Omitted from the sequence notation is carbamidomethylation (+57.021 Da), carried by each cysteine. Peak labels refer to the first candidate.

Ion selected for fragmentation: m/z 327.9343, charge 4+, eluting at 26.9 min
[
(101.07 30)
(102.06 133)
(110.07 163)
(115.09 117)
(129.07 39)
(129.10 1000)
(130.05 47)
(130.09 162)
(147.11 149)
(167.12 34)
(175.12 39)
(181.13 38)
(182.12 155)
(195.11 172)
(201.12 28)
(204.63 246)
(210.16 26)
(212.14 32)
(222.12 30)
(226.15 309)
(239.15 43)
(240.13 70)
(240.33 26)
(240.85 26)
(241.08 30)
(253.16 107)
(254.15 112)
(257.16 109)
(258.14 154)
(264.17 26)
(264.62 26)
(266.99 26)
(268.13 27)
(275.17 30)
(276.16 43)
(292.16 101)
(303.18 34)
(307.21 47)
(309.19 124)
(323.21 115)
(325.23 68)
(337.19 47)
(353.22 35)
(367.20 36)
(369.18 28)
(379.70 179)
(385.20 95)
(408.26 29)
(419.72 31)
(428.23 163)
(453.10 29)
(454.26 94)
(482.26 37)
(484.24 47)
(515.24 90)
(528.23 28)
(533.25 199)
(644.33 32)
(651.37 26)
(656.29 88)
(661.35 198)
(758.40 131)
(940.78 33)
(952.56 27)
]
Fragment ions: y1 +K 147.11, y2 +Q 275.17, y4 +EE 533.25, y5 +K 661.35, y6 +P 758.40, y6++ 379.70, y7++ +P 428.23, b2 +PK 226.15, b3 +V 325.23, b4 +E 454.26, b5++ +P 276.16, y1-H2O 129.10, y1-NH3 130.09, y2-H2O 257.16, y2-NH3 258.14, y4-H2O 515.24, y5-NH3 644.33, y7-NH3++ 419.72, y8-NH3++ 484.24, b3-H2O 307.21, internal PPK 323.21, immonium Q 101.07, immonium E 102.06
Putative peptide: PKVEPPKEEQK, probability 0.99
Modifications: none; Molecular formula: C58H97N15O19; Calculated mass: 1307.7085 Da; Intensity explained: 59%; From protein: Heat shock 70 kDa protein 4 (HSPA4, P34932); Position in protein: 788-798

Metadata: The sample analysed here came from Homo sapiens. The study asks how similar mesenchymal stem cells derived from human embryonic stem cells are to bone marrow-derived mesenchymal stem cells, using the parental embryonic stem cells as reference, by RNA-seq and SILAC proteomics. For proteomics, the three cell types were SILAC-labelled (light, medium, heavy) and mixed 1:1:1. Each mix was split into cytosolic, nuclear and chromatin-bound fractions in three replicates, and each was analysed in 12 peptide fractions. Sample details: material: cultured cells; method: SILAC triplex (light, medium, heavy), Q Exactive HCD DDA; mixed cell types: embryonic stem cells, embryonic stem cell-derived MSC, bone marrow-derived MSC; extract: cytosolic protein fraction; fraction: 7. Protein digestion was performed with trypsin. Fragmentation type: HCD.